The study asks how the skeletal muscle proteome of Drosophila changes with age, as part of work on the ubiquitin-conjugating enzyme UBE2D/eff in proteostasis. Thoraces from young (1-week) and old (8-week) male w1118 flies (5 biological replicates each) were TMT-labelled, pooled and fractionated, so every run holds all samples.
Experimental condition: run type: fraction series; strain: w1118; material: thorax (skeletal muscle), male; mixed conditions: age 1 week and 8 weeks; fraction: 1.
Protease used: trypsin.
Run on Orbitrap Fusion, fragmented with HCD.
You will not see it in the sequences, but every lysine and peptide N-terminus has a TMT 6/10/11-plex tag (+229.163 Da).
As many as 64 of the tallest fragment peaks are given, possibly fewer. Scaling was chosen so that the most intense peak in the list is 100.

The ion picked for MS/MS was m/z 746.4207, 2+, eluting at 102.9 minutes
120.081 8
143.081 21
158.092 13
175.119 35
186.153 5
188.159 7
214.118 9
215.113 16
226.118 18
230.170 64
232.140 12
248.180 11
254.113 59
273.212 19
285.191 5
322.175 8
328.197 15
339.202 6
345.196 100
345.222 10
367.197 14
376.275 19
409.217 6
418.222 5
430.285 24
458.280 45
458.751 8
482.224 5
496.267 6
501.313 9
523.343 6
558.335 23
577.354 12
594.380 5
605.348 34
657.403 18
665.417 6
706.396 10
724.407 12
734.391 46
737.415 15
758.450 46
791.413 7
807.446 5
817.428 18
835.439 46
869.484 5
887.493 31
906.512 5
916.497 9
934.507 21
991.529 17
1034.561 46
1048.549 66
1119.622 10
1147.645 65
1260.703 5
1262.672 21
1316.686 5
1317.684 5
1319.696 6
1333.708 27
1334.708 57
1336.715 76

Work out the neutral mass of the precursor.
1490.827 Da, which is the difference m/z − 1.00728 multiplied by 2.

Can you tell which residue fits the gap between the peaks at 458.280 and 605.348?
The difference is 147.068, which corresponds to phenylalanine (F), residue mass 147.068.

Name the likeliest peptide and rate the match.
DLFETVGGVIGR
Match probability: 99%

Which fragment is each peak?
y1+ (175.119), y2+ (232.140), y3+ (345.222), y5+ (501.313), y6+ (558.335), y7+ (657.403), y8+ (758.450), y9+ (887.493), y10+ (1034.561), y11+ (1147.645), b1+ (345.196), b2+ (458.280), b3+ (605.348), b4+ (734.391), b5+ (835.439), b6+ (934.507), b7+ (991.529), b8+ (1048.549), b10+ (1260.703), y1-NH3+ (158.092), y2-NH3+ (215.113), y3-NH3+ (328.197), y9-H2O+ (869.484), b5-H2O+ (817.428), b6-H2O+ (916.497), a2+ (430.285), a3+ (577.354), a4+ (706.396), a5+ (807.446), a6+ (906.512), parent-H2O++ (737.415), VGG internal (214.118), immonium F (120.081), whole tag (230.170)

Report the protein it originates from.
Beta-alanyl-bioamine nonribosomal peptide synthetase ebony (e, Q9VDC6), residues 581 to 592.